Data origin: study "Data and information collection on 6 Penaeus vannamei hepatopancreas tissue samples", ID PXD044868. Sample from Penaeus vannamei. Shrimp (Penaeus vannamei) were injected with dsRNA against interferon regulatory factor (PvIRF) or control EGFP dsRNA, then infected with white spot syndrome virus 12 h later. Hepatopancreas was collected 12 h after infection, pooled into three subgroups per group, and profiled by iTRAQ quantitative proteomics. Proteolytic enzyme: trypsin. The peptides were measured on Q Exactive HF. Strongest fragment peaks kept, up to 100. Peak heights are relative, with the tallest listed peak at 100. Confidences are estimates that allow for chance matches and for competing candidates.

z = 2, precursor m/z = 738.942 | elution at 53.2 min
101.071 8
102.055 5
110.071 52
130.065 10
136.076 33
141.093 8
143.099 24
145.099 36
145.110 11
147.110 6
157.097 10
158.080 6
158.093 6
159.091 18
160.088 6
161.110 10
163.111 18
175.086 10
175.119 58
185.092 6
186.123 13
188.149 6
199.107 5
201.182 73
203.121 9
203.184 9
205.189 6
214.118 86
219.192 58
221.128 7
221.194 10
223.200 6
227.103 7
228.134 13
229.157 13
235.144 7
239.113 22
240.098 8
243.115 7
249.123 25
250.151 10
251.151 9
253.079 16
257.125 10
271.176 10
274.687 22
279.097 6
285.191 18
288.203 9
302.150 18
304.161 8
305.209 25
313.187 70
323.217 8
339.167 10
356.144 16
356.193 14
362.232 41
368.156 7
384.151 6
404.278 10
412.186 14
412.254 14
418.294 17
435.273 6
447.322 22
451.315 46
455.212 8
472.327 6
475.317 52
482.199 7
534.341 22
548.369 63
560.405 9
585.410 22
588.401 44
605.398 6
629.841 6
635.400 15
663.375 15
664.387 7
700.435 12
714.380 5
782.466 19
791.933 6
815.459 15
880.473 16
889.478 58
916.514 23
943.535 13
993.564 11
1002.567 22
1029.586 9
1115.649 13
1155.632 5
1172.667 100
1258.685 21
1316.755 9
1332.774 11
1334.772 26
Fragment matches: [(175.119, "y1"), (288.203, "y2"), (435.273, "y3"), (534.341, "y4"), (663.375, "y5"), (889.478, "y7"), (1002.567, "y8"), (1115.649, "y9"), (362.232, "b1"), (475.317, "b2"), (588.401, "b3"), (943.535, "b6"), (158.093, "y1-17"), (271.176, "y2-17"), (447.322, "a2"), (560.405, "a3"), (356.144, "internal PEE"), (455.212, "internal PEEV"), (102.055, "imm E")]
Top hit: (itraq8)-GLLPEEVFLR
Match probability: 0.99
Mods: an iTRAQ 8-plex tag on the N-terminus
Elemental formula: C62[13C]7H113N16[15N]O18
Explained intensity: 23%
Cleavages seen: 8 of 9
Specificity: one end was not made by the enzyme
Residues the ladder does not order: P4-E5